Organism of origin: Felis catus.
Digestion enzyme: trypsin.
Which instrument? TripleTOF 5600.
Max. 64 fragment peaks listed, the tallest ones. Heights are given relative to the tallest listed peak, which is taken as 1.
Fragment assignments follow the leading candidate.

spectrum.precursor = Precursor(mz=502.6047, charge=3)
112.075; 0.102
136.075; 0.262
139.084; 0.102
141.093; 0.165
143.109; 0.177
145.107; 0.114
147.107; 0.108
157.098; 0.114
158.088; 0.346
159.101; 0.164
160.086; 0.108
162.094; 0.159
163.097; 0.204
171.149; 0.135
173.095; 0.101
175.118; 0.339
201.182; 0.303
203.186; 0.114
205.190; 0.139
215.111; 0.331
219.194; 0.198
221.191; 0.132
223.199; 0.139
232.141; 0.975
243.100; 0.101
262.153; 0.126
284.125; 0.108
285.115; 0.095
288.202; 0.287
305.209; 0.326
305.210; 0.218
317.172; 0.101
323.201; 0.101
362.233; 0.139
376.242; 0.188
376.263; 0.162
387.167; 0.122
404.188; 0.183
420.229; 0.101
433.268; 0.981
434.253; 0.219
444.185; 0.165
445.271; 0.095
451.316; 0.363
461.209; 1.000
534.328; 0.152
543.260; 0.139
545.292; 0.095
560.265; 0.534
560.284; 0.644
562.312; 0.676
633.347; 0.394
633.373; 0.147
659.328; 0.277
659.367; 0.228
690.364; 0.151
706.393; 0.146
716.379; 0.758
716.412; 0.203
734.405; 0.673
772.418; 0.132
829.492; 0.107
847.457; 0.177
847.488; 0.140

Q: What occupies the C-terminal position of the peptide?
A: Arginine (R).

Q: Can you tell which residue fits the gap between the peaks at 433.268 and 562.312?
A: Gap of 129.044 observed, consistent with residue mass 129.043 for glutamate (E).

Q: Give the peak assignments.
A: y1 = 175.118; y2 = 232.141; y4 = 404.188; y5 = 461.209; y6 = 560.284; y8 = 772.418; b1 = 433.268; b2 = 562.312; b3 = 633.347; b4 = 734.405; b5 = 847.488; y2-NH3 = 215.111; y4-NH3 = 387.167; y5-NH3 = 444.185; y6-NH3 = 543.260; b2-NH3 = 545.292; b4-H2O = 716.379; a2 = 534.328; internal VG = 157.098; tag ion = 305.210

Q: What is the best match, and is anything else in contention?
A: (itraq8)-QEATLVVGGDGR [confident]